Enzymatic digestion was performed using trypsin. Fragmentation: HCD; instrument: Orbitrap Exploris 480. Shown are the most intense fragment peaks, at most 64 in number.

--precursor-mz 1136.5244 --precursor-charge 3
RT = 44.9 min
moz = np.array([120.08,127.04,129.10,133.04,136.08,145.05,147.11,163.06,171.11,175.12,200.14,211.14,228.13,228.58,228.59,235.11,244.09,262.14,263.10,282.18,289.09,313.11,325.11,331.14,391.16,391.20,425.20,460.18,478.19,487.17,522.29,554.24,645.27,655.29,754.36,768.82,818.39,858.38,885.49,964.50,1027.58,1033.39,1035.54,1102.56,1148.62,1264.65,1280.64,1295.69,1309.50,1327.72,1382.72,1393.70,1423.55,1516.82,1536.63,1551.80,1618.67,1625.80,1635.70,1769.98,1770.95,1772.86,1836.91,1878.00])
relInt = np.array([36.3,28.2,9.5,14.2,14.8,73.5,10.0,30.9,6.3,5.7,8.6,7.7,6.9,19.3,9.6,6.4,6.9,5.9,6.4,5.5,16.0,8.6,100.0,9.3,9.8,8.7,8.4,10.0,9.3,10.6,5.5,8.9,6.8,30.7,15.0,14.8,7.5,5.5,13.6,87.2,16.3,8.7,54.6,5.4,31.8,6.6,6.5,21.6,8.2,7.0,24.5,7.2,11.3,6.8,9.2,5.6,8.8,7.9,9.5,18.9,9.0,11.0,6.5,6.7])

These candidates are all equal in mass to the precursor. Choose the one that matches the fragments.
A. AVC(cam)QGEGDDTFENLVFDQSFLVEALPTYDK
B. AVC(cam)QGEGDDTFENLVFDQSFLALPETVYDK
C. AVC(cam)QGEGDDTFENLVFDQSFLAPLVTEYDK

The answer is C.

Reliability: very high
What each peak is:
y1 147.11
y2 262.14
y3 425.20
y4 554.24
y5 655.29
y6 754.36
y8 964.50
y9 1035.54
y10 1148.62
y11 1295.69
y12 1382.72
y14 1625.80
y15 1772.86
b2 171.11
b3 331.14
b6 645.27
b10 1033.39
b12 1309.50
b13 1423.55
b14 1536.63
b15 1635.70
y1-H2O 129.10
b15-NH3 1618.67
internal-NL-CO 200.14
internal-PL 211.14
internal-NL 228.13
internal-SF 235.11
internal-EN 244.09
internal-FD 263.10
internal-LAP 282.18
internal-C(cam)Q 289.09
internal-FEN 391.16
internal-FDQS 478.19
imm. F 120.08
imm. C(cam) 133.04
imm. Y 136.08